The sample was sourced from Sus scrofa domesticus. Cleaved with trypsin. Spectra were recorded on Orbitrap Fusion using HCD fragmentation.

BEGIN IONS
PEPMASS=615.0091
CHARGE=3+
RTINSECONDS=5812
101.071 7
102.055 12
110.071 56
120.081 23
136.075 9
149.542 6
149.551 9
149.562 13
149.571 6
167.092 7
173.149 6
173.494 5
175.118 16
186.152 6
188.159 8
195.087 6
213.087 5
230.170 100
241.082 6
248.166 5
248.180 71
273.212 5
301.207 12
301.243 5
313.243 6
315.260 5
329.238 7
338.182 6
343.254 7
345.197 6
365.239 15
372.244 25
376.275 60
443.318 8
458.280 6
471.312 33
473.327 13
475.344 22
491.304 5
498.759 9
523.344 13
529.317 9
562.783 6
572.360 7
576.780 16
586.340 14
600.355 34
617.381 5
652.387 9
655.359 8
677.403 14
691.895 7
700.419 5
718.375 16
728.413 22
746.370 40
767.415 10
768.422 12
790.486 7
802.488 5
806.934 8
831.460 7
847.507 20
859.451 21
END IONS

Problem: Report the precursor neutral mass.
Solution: Taking the proton mass 1.00728 off the m/z and then multiplying by 3 gives 1842.005 Da.

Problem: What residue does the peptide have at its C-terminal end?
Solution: K, that is, lysine.

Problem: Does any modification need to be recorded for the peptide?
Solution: Yes, the peptide is modified: a TMT 6/10/11-plex tag on the N-terminus, carbamidomethylation on C5, deamidation on N11 and a TMT 6/10/11-plex tag on K13.

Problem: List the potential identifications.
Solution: (tmt)-DLAGC(cam)IHGLSN(deam)VK(tmt) (prob. 90%)

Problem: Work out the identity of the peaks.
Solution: {"imm(H)": 110.071, "intact tag": 230.170, "b1+": 345.197, "y1+": 376.275, "b2+": 458.280, "y2+": 475.344, "b7++": 498.759, "b3+": 529.317, "y3-H2O+": 572.360, "b4+": 586.340, "y4+": 677.403, "a5+": 718.375, "b5+": 746.370, "y5+": 790.486, "a6+": 831.460, "y6+": 847.507, "b6+": 859.451}